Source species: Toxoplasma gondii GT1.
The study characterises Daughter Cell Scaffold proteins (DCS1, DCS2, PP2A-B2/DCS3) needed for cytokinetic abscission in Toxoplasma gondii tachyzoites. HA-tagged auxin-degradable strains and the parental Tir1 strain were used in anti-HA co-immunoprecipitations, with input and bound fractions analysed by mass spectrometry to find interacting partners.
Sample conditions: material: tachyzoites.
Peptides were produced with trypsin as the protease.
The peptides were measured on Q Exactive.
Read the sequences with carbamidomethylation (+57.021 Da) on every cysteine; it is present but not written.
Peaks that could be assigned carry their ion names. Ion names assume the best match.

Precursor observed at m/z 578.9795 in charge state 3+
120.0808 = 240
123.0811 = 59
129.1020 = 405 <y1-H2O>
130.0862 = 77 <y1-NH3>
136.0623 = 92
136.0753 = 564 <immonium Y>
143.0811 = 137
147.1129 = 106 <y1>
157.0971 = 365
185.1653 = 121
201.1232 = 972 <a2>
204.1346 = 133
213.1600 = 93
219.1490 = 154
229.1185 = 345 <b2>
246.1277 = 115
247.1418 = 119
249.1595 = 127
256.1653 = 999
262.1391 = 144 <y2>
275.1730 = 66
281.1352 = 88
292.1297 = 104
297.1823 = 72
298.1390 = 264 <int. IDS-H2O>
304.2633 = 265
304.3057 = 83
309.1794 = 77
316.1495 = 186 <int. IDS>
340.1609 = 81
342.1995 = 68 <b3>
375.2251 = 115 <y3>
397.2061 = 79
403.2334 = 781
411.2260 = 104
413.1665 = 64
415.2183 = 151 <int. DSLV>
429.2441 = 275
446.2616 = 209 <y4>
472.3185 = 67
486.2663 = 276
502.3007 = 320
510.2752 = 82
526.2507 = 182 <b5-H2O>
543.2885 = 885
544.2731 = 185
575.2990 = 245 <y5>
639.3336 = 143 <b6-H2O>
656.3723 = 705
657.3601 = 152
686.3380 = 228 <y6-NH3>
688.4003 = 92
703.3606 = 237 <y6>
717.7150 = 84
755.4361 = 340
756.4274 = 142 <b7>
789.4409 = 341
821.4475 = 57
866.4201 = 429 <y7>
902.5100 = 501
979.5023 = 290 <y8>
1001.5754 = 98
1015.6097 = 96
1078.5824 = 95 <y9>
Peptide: DIIDSLVLYQEAIDK
Confidence in the match: 0.99
Calculated monoisotopic mass: 1733.9087 Da | Precursor mass error: +4.6 ppm | Matched intensity: 38% | Bond coverage: 11 of 14 | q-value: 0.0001 | Observed mass: 1733.917 Da | Order not fixed by the main ion series: D1-I2, D4-L6